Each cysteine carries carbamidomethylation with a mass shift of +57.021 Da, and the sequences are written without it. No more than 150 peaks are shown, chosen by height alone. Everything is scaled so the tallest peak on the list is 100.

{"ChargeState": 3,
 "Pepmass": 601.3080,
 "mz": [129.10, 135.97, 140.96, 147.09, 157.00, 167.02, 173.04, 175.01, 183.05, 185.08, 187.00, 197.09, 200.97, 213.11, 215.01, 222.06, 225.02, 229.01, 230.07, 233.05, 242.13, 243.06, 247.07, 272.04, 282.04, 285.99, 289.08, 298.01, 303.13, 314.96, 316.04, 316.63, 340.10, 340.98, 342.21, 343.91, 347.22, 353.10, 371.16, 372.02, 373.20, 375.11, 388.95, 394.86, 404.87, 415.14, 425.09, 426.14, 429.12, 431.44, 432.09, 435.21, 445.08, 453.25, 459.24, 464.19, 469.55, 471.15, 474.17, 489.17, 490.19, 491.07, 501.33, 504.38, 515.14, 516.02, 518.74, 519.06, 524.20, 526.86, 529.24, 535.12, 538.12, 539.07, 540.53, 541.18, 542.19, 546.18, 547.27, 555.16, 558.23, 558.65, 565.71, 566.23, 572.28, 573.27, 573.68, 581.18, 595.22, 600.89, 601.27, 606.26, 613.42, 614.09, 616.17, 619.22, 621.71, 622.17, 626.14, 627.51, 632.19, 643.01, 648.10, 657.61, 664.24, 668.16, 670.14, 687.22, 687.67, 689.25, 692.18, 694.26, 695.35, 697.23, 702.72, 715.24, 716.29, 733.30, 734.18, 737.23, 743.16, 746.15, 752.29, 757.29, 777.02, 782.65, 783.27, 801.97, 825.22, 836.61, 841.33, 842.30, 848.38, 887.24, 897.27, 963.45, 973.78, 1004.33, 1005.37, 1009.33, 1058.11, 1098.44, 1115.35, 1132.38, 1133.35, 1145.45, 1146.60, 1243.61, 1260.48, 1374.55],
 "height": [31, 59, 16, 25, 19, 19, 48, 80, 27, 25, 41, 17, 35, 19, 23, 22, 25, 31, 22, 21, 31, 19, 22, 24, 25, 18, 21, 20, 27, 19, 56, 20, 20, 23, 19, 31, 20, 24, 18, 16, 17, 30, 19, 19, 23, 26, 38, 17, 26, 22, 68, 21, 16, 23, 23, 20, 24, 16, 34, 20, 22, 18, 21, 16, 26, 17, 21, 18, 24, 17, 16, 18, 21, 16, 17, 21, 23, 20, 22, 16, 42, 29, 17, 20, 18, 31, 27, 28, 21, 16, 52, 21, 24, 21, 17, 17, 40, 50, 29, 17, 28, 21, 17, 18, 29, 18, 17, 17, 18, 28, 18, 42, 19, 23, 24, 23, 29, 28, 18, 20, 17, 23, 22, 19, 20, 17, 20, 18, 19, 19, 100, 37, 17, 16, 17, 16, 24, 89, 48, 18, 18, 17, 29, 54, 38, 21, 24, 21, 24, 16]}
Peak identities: y1 +R (175.01); y2 +K (303.13); y3 +E (432.09); y5 +FD (694.26); y6 +F (841.33); y7 +Y (1004.33); y8 +Q (1132.38); y9 +Q (1260.48); y10(2+) +L (687.22); b2 +LS (200.97); b4 +VE (429.12); b5 +L (542.19); y1-H2O (157.00); b3-H2O (282.04); b5-H2O (524.20); a2 (173.04); a3 (272.04); immonium Y (135.97); y5 iso1 (695.35); y6 iso1 (842.30); y7 iso1 (1005.37); y8 iso1 (1133.35)
Hits:
1. LSVELQQYFFDEKR - 0.99
PTMs: none | Molecular formula: C83H124N20O25 | Calculated monoisotopic mass: 1800.9046 Da | Precursor error: -1.4 ppm | Intensity explained: 24% | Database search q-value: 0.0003 | Precursor neutral mass: 1800.902 Da | Residues whose order the peaks leave open: L1-S2, V3-E4, F10-D11

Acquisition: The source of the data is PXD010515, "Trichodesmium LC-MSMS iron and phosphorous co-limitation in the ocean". Species of origin: Trichodesmium erythraeum IMS101. Sample details: strain: IMS101. The digest was prepared with trypsin. Which instrument? Orbitrap Fusion. Fragments were measured at unit resolution, so match them within 0.5 m/z.